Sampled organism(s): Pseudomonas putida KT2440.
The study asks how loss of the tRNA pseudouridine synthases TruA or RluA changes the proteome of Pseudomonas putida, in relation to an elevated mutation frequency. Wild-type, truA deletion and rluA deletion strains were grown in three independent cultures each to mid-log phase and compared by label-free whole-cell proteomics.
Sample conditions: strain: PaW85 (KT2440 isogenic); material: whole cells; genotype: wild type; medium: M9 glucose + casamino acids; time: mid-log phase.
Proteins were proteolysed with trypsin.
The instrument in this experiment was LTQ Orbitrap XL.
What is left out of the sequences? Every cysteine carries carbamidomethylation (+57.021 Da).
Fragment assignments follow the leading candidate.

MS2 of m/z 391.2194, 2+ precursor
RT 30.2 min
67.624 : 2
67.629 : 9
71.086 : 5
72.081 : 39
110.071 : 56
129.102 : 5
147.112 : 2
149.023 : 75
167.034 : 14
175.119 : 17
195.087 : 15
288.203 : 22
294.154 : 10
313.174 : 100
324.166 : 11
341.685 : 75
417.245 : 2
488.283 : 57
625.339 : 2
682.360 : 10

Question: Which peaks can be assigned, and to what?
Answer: 313.17 (y5++), 341.69 (y6++), 488.28 (y4), 110.07 (imm H), 72.08 (imm V), 288.20 (y2), 175.12 (y1), 195.09 (int(GH)), 682.36 (y6), 294.15 (b3), 129.10 (a2), 417.25 (y3), 625.34 (y5)

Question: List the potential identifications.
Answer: VGHAELR 0.99

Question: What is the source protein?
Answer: Glyoxalase family protein (PP_3444, Q88HB6), residues 48 to 54.

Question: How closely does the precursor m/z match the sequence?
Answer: m/z calculated: 391.2194. Resulting error: 0.0 ppm.